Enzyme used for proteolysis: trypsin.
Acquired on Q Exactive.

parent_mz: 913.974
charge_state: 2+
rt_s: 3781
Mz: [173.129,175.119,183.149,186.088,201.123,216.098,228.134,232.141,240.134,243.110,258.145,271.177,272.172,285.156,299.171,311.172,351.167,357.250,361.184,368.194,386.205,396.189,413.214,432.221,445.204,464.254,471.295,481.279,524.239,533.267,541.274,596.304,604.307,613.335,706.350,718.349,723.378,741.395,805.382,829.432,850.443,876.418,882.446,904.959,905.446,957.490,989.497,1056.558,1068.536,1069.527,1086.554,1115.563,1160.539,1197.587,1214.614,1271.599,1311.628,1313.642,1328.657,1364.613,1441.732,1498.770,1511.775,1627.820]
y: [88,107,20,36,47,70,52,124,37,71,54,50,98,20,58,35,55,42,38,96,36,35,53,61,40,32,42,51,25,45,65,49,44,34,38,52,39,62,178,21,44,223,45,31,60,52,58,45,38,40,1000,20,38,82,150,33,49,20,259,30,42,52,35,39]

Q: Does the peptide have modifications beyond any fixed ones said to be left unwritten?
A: No reportable modification.

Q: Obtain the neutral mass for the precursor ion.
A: The neutral mass is 1825.933 Da, from (m/z − 1.00728) × 2.

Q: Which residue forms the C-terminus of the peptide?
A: Arginine (R).

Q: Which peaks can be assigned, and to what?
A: 175.119: y(1), 232.141: y(2), 361.184: y(3), 432.221: y(4), 533.267: y(5), 604.307: y(6), 718.349: y(7), 805.382: y(8), 876.418: y(9), 989.497: y(10), 1086.554: y(11), 1214.614: y(12), 1328.657: y(13), 1441.732: y(14), 1498.770: y(15), 201.123: b(2), 258.145: b(3), 386.205: b(5), 613.335: b(7), 741.395: b(8), 1068.536: y(11)-H2O, 1069.527: y(11)-NH3, 1197.587: y(12)-NH3, 1311.628: y(13)-NH3, 240.134: b(3)-H2O, 311.172: b(4)-H2O, 368.194: b(5)-H2O, 481.279: b(6)-H2O, 596.304: b(7)-NH3, 723.378: b(8)-H2O, 173.129: a(2), 904.959: prec-H2O^2+, 186.088: internal NA, 228.134: internal LN, 243.110: internal NQ, 285.156: internal GLN, 299.171: internal IGAG, 413.214: internal GLNQ

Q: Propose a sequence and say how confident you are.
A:
#1 SIGAGLNQPIASNATAEGR [secure]